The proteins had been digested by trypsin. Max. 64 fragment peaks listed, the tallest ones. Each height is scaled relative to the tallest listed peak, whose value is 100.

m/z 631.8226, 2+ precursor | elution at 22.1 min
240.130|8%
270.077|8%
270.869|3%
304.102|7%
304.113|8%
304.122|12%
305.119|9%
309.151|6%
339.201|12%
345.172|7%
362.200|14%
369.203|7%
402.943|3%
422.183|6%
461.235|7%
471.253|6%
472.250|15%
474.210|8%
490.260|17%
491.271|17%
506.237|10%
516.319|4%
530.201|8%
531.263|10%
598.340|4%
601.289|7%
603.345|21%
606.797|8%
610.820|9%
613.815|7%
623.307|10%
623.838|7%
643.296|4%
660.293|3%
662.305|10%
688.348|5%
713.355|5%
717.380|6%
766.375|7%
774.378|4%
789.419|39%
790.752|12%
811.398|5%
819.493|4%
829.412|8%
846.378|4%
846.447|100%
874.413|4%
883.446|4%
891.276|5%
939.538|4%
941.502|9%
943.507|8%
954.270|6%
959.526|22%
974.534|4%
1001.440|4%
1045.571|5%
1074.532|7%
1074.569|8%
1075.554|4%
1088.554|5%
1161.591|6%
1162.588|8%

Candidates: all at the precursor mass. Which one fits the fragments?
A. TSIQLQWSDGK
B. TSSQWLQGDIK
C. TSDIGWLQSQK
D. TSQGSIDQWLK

Candidate C, TSDIGWLQSQK. Per candidate, the matched b and y ions number 2 for A, 2 for B, 11 for C and 2 for D.

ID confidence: 99%
Labelled peaks:
b3 304.113
y3-17 345.172
y3 362.200
y4-18 472.250
b5 474.210
y4 490.260
y5 603.345
p-17^2 623.307
b6 660.293
y6 789.419
y7-17 829.412
y7 846.447
b8-18 883.446
y8-18 941.502
y8 959.526
y9 1074.569
y10 1161.591
y10+i 1162.588